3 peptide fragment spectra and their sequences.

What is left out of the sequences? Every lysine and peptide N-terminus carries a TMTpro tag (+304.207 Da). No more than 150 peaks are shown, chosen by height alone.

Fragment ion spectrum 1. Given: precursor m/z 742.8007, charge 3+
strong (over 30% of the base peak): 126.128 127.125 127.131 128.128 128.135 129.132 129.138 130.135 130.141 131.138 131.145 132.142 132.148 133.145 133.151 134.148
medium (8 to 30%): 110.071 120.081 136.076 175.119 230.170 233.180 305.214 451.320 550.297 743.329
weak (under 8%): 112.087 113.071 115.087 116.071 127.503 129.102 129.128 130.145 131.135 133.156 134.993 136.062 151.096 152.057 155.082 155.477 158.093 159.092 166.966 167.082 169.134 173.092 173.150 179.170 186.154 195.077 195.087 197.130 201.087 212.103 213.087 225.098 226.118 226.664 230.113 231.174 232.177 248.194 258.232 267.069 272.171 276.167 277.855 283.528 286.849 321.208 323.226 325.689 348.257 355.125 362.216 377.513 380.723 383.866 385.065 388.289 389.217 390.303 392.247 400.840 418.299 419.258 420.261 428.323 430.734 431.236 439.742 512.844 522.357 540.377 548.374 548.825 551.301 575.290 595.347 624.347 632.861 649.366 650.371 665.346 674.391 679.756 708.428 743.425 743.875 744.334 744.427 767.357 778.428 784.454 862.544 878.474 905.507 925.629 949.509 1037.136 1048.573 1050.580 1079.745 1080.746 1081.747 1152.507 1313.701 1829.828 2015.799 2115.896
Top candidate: NMVQTAVVPVKK
Est. probability: 90%
Formula: C82[13C]21H179N19[15N]6O25S; Precursor error: +2.3 ppm; Protein match: Nuclear inhibitor of protein phosphatase 1 (PPP1R8, Q12972); Taxon: Homo sapiens
Ion assignments: [(126.13, "reporter"), (127.13, "reporter"), (127.13, "reporter"), (128.13, "reporter"), (128.14, "reporter"), (129.13, "reporter"), (129.13, "reporter"), (129.14, "reporter"), (130.14, "reporter"), (130.14, "reporter"), (130.15, "reporter"), (131.14, "reporter"), (131.14, "reporter"), (131.15, "reporter"), (132.14, "reporter"), (132.15, "reporter"), (133.15, "reporter"), (133.15, "reporter"), (133.16, "reporter"), (134.15, "reporter"), (305.21, "whole tag"), (419.26, "b1"), (420.26, "b1 isotope"), (451.32, "y1"), (540.38, "y4^2+"), (550.30, "b2"), (551.30, "b2 isotope"), (649.37, "b3"), (878.47, "b5"), (949.51, "b6"), (1048.57, "b7"), (1079.75, "y4"), (1080.75, "y4 isotope"), (1081.75, "y4 2nd isotope")]

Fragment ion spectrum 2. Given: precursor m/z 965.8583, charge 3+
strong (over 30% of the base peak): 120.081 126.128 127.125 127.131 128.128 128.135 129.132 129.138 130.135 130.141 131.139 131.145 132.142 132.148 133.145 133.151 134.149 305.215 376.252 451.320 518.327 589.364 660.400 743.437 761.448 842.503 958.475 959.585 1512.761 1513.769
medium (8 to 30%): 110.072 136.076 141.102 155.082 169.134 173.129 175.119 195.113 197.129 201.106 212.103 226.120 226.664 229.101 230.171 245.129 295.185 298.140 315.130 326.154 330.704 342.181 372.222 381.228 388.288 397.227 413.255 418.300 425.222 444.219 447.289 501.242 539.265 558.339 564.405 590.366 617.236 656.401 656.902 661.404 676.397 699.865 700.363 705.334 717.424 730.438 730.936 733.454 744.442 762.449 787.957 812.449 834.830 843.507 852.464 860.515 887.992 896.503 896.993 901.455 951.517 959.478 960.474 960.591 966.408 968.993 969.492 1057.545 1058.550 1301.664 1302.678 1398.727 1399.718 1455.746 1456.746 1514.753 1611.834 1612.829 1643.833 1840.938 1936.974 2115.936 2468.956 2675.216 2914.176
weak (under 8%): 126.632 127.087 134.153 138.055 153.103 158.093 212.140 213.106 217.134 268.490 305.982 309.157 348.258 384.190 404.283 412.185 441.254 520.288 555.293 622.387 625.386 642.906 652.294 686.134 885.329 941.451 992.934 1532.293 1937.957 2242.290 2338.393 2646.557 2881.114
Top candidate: AAAAATVVPPMVGGPPFVGPVGFGPGDR
Est. probability: 99%
Formula: C127[13C]7H208N32[15N]2O35S; Precursor error: +3.2 ppm; Protein match: RNA-binding protein 42 (RBM42, Q9BTD8); Taxon: Homo sapiens
Ion assignments: [(120.08, "immonium F"), (126.13, "reporter"), (127.09, "int GP-CO"), (127.13, "reporter"), (127.13, "reporter"), (128.13, "reporter"), (128.14, "reporter"), (129.13, "reporter"), (129.14, "reporter"), (130.14, "reporter"), (130.14, "reporter"), (131.14, "reporter"), (131.15, "reporter"), (132.14, "reporter"), (132.15, "reporter"), (133.15, "reporter"), (133.15, "reporter"), (134.15, "reporter"), (134.15, "reporter"), (155.08, "int GP"), (158.09, "y1-NH3"), (169.13, "int VP-CO"), (175.12, "y1"), (195.11, "int PP"), (197.13, "int VP"), (201.11, "int PM-CO"), (212.10, "int GGP"), (217.13, "int PF-CO"), (229.10, "int PM"), (245.13, "int PF"), (305.22, "whole tag"), (309.16, "int GGPP"), (326.15, "int PPM"), (342.18, "int PPF"), (348.26, "a1"), (376.25, "b1"), (425.22, "int VPPM"), (441.25, "int PPFV"), (444.22, "y4"), (447.29, "b2"), (501.24, "y5"), (518.33, "b3"), (539.27, "int PPMVGG"), (555.29, "int PVGFGP"), (589.36, "b4"), (590.37, "b4 isotope"), (660.40, "b5"), (661.40, "b5 isotope"), (699.87, "y14^2+"), (700.36, "y14^2+ isotope"), (705.33, "y7"), (733.45, "a6"), (743.44, "b6-H2O"), (744.44, "b6-H2O isotope"), (761.45, "b6"), (762.45, "b6 isotope"), (842.50, "b7-H2O"), (843.51, "b7-H2O isotope"), (860.52, "b7"), (901.46, "y9"), (941.45, "y10-NH3"), (958.48, "y10"), (959.48, "y10 isotope"), (959.59, "b8"), (960.47, "y10 2nd isotope"), (960.59, "b8 isotope"), (968.99, "y20^2+"), (969.49, "y20^2+ isotope"), (1057.55, "y11"), (1058.55, "y11 isotope"), (1301.66, "y13"), (1302.68, "y13 isotope"), (1398.73, "y14"), (1455.75, "y15"), (1456.75, "y15 isotope"), (1512.76, "y16"), (1513.77, "y16 isotope"), (1611.83, "y17"), (1612.83, "y17 isotope"), (1936.97, "y20")]

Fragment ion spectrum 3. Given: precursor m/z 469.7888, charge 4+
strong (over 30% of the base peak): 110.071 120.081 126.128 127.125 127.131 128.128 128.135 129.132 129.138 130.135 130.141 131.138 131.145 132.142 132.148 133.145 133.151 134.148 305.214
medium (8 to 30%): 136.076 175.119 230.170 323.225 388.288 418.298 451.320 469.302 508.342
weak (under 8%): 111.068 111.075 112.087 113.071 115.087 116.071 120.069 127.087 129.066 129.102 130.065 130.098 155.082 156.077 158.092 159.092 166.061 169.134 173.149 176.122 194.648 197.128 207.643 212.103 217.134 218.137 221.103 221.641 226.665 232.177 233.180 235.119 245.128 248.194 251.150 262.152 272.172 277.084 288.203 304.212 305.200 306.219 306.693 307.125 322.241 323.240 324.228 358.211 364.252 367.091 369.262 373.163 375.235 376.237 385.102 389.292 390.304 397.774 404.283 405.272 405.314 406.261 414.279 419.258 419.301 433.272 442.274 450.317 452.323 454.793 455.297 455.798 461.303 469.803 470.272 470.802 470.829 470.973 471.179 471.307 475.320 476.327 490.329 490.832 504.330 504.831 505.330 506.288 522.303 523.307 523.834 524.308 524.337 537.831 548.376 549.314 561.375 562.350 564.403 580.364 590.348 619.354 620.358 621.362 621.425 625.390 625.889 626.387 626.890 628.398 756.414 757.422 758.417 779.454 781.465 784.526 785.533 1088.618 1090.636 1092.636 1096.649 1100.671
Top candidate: GKNVIHPFLSR
Est. probability: 99%
Formula: C74[13C]14H144N20[15N]4O20; Precursor error: -4.2 ppm; Protein match: Valine--tRNA ligase (VARS1, P26640); Taxon: Homo sapiens
Ion assignments: [(110.07, "immonium H"), (111.08, "immonium H isotope"), (112.09, "immonium R-NH3"), (120.08, "immonium F"), (126.13, "reporter"), (127.13, "reporter"), (127.13, "reporter"), (128.13, "reporter"), (128.14, "reporter"), (129.13, "reporter"), (129.14, "reporter"), (130.14, "reporter"), (130.14, "reporter"), (131.14, "reporter"), (131.15, "reporter"), (132.14, "reporter"), (132.15, "reporter"), (133.15, "reporter"), (133.15, "reporter"), (134.15, "reporter"), (158.09, "y1-NH3"), (175.12, "y1"), (176.12, "y1 isotope"), (245.13, "y2-NH3"), (262.15, "y2"), (305.21, "whole tag"), (306.22, "whole tag isotope"), (358.21, "y3-NH3"), (375.24, "y3"), (397.77, "b2^2+"), (454.79, "b3^2+"), (504.33, "b4^2+"), (522.30, "y4"), (619.35, "y5"), (756.41, "y6"), (757.42, "y6 isotope")]

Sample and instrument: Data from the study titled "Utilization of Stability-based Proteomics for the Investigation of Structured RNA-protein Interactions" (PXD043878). Organism(s): Homo sapiens. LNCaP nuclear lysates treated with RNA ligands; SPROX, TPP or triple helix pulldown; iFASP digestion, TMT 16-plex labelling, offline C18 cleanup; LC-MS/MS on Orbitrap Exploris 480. Recorded for this sample: strain: LNCaP; material: nuclear lysate. The peptides come from proteins digested with trypsin. Fragmentation by HCD; spectra measured on Orbitrap Exploris 480.